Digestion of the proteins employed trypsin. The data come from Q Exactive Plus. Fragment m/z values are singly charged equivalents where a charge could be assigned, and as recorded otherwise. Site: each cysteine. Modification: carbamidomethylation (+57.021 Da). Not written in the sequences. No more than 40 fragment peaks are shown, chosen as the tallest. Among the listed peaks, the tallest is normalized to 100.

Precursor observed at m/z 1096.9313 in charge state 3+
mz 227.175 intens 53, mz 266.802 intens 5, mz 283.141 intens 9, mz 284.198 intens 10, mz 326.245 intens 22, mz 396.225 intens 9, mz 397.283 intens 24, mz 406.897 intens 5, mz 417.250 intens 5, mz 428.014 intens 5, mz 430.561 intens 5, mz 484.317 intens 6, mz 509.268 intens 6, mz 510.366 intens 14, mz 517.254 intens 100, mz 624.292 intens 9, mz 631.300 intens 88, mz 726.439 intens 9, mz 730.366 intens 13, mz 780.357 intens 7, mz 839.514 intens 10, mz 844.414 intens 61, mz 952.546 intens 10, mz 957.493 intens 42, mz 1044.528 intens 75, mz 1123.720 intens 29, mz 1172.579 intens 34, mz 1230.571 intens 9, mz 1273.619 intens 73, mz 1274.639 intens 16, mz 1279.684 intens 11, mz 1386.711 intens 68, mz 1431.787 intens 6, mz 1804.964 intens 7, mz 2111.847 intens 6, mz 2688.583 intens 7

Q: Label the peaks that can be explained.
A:
m/z 227.175: b2
m/z 284.198: int(LVA)
m/z 326.245: b3
m/z 397.283: b4
m/z 484.317: b9++
m/z 510.366: b5
m/z 517.254: y4
m/z 631.300: y5
m/z 726.439: b7
m/z 730.366: y6
m/z 839.514: b8
m/z 844.414: y7
m/z 957.493: y8
m/z 1044.528: y9
m/z 1123.720: b11
m/z 1172.579: y10
m/z 1273.619: y11
m/z 1386.711: y12

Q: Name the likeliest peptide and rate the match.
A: LLVAISEIKGVGYNFAQVLTQSLNVNPNMR (99%)

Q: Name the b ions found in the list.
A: b2, b3, b4, b5, b7, b8, b9 and b11.